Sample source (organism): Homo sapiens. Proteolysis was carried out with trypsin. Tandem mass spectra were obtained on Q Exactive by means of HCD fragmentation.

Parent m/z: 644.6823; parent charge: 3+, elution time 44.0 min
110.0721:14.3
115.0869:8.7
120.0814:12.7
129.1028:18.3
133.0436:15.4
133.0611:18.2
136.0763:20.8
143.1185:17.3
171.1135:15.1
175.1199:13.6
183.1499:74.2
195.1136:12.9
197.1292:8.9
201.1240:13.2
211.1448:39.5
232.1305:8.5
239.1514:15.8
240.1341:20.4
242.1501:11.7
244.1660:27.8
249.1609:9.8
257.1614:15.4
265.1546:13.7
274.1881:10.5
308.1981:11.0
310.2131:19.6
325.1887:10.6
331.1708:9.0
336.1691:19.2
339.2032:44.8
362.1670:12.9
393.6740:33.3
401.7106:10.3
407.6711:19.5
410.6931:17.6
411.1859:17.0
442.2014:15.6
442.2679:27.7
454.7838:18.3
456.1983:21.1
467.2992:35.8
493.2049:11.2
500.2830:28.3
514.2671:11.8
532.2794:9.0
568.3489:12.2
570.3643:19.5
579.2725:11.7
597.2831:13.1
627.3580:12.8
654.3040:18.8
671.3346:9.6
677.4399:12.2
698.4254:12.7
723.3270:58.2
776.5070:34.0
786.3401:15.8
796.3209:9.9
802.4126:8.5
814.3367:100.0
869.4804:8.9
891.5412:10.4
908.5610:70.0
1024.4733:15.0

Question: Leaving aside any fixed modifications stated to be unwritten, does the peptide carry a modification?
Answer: Yes, modified as follows: carbamidomethylation on C1 and carbamidomethylation on C7.

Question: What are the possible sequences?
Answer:
* C(cam)LHSVGC(cam)PLPLQKPLVN (0.99)

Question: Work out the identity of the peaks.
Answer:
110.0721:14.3 imm H
115.0869:8.7 unknown
120.0814:12.7 unknown
129.1028:18.3 unknown
133.0436:15.4 a1
133.0611:18.2 y1
136.0763:20.8 unknown
143.1185:17.3 unknown
171.1135:15.1 unknown
175.1199:13.6 unknown
183.1499:74.2 unknown
195.1136:12.9 unknown
197.1292:8.9 unknown
201.1240:13.2 unknown
211.1448:39.5 unknown
232.1305:8.5 y2
239.1514:15.8 unknown
240.1341:20.4 unknown
242.1501:11.7 unknown
244.1660:27.8 unknown
249.1609:9.8 unknown
257.1614:15.4 unknown
265.1546:13.7 unknown
274.1881:10.5 unknown
308.1981:11.0 internal-PLP
310.2131:19.6 internal-PLV
325.1887:10.6 unknown
331.1708:9.0 unknown
336.1691:19.2 unknown
339.2032:44.8 internal-PLQ
362.1670:12.9 unknown
393.6740:33.3 unknown
401.7106:10.3 unknown
407.6711:19.5 b7²⁺
410.6931:17.6 unknown
411.1859:17.0 b3
442.2014:15.6 unknown
442.2679:27.7 y4
454.7838:18.3 y8²⁺
456.1983:21.1 b8²⁺
467.2992:35.8 internal-PLQK
493.2049:11.2 unknown
500.2830:28.3 unknown
514.2671:11.8 unknown
532.2794:9.0 unknown
568.3489:12.2 unknown
570.3643:19.5 y5
579.2725:11.7 b5-H2O
597.2831:13.1 b5
627.3580:12.8 unknown
654.3040:18.8 b6
671.3346:9.6 unknown
677.4399:12.2 internal-PLPLQK
698.4254:12.7 y6
723.3270:58.2 unknown
776.5070:34.0 unknown
786.3401:15.8 a7
796.3209:9.9 b7-H2O
802.4126:8.5 unknown
814.3367:100.0 b7
869.4804:8.9 unknown
891.5412:10.4 y8-NH3
908.5610:70.0 y8
1024.4733:15.0 b9